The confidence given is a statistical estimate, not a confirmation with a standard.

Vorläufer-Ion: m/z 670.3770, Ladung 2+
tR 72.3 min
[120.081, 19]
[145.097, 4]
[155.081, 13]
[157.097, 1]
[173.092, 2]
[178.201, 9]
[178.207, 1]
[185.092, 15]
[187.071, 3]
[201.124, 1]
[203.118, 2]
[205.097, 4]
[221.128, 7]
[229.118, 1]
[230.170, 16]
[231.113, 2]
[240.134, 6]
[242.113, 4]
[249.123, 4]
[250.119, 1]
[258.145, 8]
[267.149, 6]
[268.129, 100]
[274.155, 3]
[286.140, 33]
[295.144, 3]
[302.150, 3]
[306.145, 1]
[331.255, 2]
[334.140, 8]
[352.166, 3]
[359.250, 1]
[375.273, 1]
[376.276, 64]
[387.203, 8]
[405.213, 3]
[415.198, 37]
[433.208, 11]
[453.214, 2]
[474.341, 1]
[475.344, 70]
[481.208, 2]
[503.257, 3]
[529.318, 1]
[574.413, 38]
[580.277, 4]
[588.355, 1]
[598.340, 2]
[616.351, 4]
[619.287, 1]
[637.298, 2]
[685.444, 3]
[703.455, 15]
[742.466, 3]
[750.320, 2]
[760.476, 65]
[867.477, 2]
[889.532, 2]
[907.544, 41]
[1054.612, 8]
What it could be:
1. (ac)-AATFFGEVVK(tmt) (0.99)
PTMs: acetylation on the N-terminus and a TMT 6/10/11-plex tag on K10
Molecular formula: C61[13C]4H99N12[15N]O17
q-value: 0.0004
Protein match: Proteasome assembly chaperone 1 (Psmg1, Q9JK23)
Neutral mass: 1338.739 Da
Order not shown by the fragments: A1-A2
Peaks accounted for:
268.129,b(3)-H2O
475.344,y(2)
760.476,y(5)
376.276,y(1)
907.544,y(6)
574.413,y(3)
415.198,b(4)-H2O
286.140,b(3)
120.081,imm F
230.170,intact tag
703.455,y(4)
185.092,b(2)
155.081,internal AT-H2O
433.208,b(4)
1054.612,y(7)
258.145,a(3)
334.140,internal FGE
221.128,internal TF-CO
267.149,internal FF-CO
205.097,internal FG
249.123,internal TF
145.097,internal AT-CO
580.277,b(5)
742.466,y(5)-H2O
295.144,internal FF
405.213,a(4)
352.166,internal FFG
685.444,y(4)-H2O
187.071,internal GE
481.208,internal FFGE
637.298,b(6)
173.092,internal AT
231.113,internal TF-H2O
889.532,y(6)-H2O
453.214,internal TFFG
619.287,b(6)-H2O
359.250,y(1)-NH3
201.124,internal EV-CO
229.118,internal EV
157.097,a(2)

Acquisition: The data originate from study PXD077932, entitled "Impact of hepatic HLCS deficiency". The sample was obtained from Mus musculus. The sample: run type: fraction series; material: liver; genotype: Hlcs floxed; time: 24 h fasted; tmt mix: eGFP-injected control and iCre-injected Hlcs liver knockout; fraction: 3. Peptides were produced with trypsin as the protease. Instrument: Orbitrap Fusion Lumos (fragmentation by HCD).